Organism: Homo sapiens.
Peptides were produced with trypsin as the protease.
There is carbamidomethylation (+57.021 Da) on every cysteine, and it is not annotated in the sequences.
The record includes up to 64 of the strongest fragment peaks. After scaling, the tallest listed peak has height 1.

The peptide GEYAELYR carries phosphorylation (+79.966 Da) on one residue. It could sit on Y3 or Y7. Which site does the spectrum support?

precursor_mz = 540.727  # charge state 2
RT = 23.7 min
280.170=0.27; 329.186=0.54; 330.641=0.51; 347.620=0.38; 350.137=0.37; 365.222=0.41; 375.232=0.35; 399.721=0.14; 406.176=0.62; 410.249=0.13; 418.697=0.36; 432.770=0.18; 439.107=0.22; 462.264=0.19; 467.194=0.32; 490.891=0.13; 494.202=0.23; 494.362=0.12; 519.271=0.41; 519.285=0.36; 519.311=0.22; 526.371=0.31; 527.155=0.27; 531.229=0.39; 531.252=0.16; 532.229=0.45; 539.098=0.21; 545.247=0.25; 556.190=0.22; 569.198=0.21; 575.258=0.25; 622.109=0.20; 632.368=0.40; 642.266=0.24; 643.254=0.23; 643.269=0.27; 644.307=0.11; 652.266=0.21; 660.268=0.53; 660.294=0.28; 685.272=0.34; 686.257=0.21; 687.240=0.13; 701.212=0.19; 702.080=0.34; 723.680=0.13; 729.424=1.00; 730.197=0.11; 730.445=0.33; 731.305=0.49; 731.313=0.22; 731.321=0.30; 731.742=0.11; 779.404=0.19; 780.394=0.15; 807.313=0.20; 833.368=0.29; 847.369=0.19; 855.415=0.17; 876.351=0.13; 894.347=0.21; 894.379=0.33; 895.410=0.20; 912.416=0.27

Compatible with y4 2+ at 330.641, y3 at 531.229 and y4 at 660.268: Y7. Not compatible: Y3. With the modification at Y7, the peptide reads GEYAELY(+79.97)R.

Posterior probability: 0.98
Annotated peaks: y4 2+ = 330.641; b3 = 350.137; y3 = 531.229; y4-H2O = 642.266; y4-NH3 = 643.254; y4 = 660.268; y5 = 731.313; y6-H2O = 876.351; y6 = 894.379